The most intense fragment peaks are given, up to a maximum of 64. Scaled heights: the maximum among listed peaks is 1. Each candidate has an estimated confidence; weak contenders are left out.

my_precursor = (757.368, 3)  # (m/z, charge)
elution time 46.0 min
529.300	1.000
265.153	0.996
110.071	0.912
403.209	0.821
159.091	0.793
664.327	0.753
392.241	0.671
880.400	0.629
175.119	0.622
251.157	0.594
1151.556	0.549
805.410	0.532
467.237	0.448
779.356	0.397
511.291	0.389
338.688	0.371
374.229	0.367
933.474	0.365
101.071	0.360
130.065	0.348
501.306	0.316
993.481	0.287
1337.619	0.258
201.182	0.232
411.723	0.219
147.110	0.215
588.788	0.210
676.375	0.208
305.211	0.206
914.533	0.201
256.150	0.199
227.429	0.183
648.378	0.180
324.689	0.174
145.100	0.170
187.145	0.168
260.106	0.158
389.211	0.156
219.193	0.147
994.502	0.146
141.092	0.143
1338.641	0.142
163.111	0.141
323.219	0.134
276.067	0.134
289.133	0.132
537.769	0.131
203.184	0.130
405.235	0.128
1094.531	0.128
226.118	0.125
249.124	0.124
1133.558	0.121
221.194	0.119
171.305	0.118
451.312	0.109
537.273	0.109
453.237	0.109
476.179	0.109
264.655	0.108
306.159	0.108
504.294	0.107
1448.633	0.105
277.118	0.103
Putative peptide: (+304.21)-SHFEQWGTLTDC(+57.02)VVMR (99%)
Modified residues: an iTRAQ 8-plex tag on the N-terminus and carbamidomethylation on C12; Formula: C92[13C]7H152N27[15N]O29S2; Monoisotopic mass: 2269.0927 Da; Matched intensity: 73%; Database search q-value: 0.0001; Precursor neutral mass: 2269.082 Da; Stretches of unproven order: none
Annotation: [(175.119, "y1+ +R"), (306.159, "y2+ +M"), (405.235, "y3+ +V"), (504.294, "y4+ +V"), (664.327, "y5+ +C(+57.02)"), (779.356, "y6+ +D"), (880.400, "y7+ +T"), (993.481, "y8+ +L"), (1094.531, "y9+ +T"), (1151.556, "y10+ +G"), (1337.619, "y11+ +W"), (392.241, "b1+ +(+304.21)-S"), (529.300, "b2+ +H"), (265.153, "b2++"), (676.375, "b3+ +F"), (338.688, "b3++"), (805.410, "b4+ +E"), (403.209, "b4++"), (933.474, "b5+ +Q"), (467.237, "b5++"), (588.788, "b7++ +WG"), (289.133, "y2-NH3+"), (1133.558, "y10-H2O+"), (511.291, "b2-H2O+"), (256.150, "b2-H2O++"), (501.306, "a2+"), (648.378, "a3+"), (249.124, "internal-FE-CO"), (260.106, "internal-C(+57.02)V"), (277.118, "internal-FE"), (476.179, "internal-TDC(+57.02)V"), (101.071, "imm Q"), (110.071, "imm H"), (159.091, "imm W"), (305.211, "cleaved tag")]

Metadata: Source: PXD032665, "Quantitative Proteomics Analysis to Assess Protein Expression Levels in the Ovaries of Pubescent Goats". The sample is from Capra hircus. Experimental condition: strain: Anhui white goat; material: ovary; itraq mix: prepubertal and pubertal ovaries. Protein digestion was performed with trypsin. The measurements were made on Q Exactive HF.